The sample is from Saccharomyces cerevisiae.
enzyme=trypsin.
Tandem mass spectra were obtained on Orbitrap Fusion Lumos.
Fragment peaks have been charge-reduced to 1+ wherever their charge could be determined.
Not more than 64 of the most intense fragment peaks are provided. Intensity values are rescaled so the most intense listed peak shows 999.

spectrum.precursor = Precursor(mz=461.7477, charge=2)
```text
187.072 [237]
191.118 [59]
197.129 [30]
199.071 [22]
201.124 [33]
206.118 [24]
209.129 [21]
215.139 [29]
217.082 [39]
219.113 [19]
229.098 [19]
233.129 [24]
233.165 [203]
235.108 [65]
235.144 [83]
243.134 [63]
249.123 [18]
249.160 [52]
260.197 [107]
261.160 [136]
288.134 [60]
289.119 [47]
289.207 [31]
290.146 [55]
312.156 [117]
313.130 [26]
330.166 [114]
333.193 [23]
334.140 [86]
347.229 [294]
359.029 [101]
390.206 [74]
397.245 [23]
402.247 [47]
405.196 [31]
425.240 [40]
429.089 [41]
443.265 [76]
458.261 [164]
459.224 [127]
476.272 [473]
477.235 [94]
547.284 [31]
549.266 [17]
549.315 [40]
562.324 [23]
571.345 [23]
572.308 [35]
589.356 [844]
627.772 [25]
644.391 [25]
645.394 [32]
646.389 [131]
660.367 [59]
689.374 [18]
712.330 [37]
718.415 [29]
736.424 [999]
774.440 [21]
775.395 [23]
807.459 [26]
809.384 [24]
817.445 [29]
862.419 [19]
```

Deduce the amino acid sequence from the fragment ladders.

Precursor record: m/z 461.7477 | charge 2+ | neutral mass 921.481 Da.

Here is the y series, read from the C-terminus and starting from water plus a proton (19.018):
y2 260.197: +241.179 = a mass that would fit K + L/I
y3 347.229: +87.032 = S
y4 476.272: +129.043 = E
y5 589.356: +113.084 = L/I
y6 736.424: +147.068 = F
y7 807.459: +71.035 = A
From: last y ion; to: whole peptide (MH+); difference: 115.03 = D

b series, reading in from the N-terminus, initial value a proton (1.007):
b(n) 187.072: +186.065 = a mass that would fit W, or A + D, or E + G
b(n) 334.140: +147.068 = F

Reading, N- to C-terminus: DAFLES[241.179] (unresolved stretches are given as masses). L stands for leucine or isoleucine, which have the same mass.

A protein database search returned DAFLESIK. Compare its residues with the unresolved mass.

Gap 241.179 -> IK (241.179)
Peptide mass: 921.481 Da (calculated).

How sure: high, 99%
Peaks accounted for: 187.072 -> b2+, 191.118 -> internal-AF-CO, 199.071 -> internal-ES-H2O, 201.124 -> internal-SI, 215.139 -> internal-LE-CO, 217.082 -> internal-ES, 219.113 -> internal-AF, 233.165 -> internal-FL-CO, 243.134 -> internal-LE, 260.197 -> y2+, 261.160 -> internal-FL, 312.156 -> internal-LES-H2O, 330.166 -> internal-LES, 334.140 -> b3+, 347.229 -> y3+, 390.206 -> internal-FLE, 458.261 -> y4-H2O+, 476.272 -> y4+, 477.235 -> internal-FLES, 571.345 -> y5-H2O+, 589.356 -> y5+, 718.415 -> y6-H2O+, 736.424 -> y6+, 807.459 -> y7+